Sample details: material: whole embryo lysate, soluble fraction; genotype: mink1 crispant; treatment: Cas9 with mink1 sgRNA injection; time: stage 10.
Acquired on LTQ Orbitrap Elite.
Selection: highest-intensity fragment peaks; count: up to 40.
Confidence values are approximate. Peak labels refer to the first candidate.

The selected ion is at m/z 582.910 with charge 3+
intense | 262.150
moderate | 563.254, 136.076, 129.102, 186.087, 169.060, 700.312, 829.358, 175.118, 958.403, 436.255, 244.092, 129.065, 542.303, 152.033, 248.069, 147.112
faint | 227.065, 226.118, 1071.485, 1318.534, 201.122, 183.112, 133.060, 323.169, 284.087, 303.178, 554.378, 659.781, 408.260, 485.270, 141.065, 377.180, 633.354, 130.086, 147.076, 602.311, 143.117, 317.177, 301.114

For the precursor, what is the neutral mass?
1745.708 Da, calculated as (m/z − 1.00728) × 3.

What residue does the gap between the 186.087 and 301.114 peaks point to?
The step is 115.027; aspartate (D) has residue mass 115.027 and matches it.

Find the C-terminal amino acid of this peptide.
Arginine, i.e. R.

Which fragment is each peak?
175.118  y1 +R
262.150  y2 +S
377.180  y3 +D
563.254  y4 +W
700.312  y5 +H
829.358  y6 +E
958.403  y7 +E
1071.485  y8 +L
1318.534  y10 +SC(cam)
659.781  y10^2
186.087  b2 +GQ
301.114  b3 +D
169.060  b2-17
284.087  b3-17
244.092  internal QD
248.069  internal SC(cam)

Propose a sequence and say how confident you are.
GQDQSC(cam)LEEHWDSR [high]

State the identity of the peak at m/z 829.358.
The signal at m/z 829.358 corresponds to y6, namely the last 6 residues (EHWDSR), charge 1+.